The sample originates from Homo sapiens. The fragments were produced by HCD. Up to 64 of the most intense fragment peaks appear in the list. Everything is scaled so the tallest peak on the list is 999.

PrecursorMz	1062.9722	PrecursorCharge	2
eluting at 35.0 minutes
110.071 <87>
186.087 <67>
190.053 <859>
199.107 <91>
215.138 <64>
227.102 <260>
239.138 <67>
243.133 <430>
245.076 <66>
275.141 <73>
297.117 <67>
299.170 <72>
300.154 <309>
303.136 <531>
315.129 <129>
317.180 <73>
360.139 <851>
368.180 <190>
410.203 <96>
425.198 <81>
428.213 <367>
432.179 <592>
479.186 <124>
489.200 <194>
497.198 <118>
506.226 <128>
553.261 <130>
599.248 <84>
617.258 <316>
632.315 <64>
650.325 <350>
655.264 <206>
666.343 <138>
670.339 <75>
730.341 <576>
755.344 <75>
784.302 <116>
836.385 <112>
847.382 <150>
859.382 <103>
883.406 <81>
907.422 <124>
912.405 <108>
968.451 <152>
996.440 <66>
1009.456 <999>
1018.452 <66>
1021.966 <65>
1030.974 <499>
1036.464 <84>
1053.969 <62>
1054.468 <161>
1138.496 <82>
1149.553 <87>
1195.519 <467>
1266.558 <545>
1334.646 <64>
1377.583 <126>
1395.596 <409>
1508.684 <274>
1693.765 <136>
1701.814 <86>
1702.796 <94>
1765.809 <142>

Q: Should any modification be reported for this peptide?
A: Yes: acetylation on the N-terminus and oxidation on M1.

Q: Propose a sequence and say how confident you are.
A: [Acetyl]-M[Oxidation]LEGQLEAGEPKEGTHPED, 99%

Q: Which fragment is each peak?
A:
110.071,H immonium
186.087,internal-GQ
190.053,b1
199.107,internal-EP-CO
215.138,internal-LE-CO
227.102,internal-EP
239.138,b2-CH4SO
243.133,internal-LE
245.076,y2-H2O
275.141,a2
297.117,internal-EGQ-H2O
299.170,internal-GQL
300.154,internal-LEG
303.136,b2
315.129,internal-EGQ
360.139,y3
368.180,b3-CH4SO
428.213,internal-LEGQ
432.179,b3
479.186,y4-H2O
489.200,b4
497.198,y4
553.261,b5-CH4SO
599.248,b5-H2O
617.258,b5
650.325,internal-PKEGTH
655.264,y6
666.343,b6-CH4SO
730.341,b6
755.344,b14-H2O++
784.302,y7
847.382,y16++
859.382,b7
883.406,b16++
912.405,y8
968.451,y18++
1009.456,y9
1030.974,parent-CH4SO++
1053.969,parent-H2O++
1054.468,parent-NH3++
1138.496,y10
1195.519,y11
1266.558,y12
1377.583,y13-H2O
1395.596,y13
1508.684,y14
1693.765,y16
1765.809,b16

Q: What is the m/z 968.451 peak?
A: Peak m/z 968.451 -> y18++: the last 18 residues (LEGQLEAGEPKEGTHPED), charge 2+.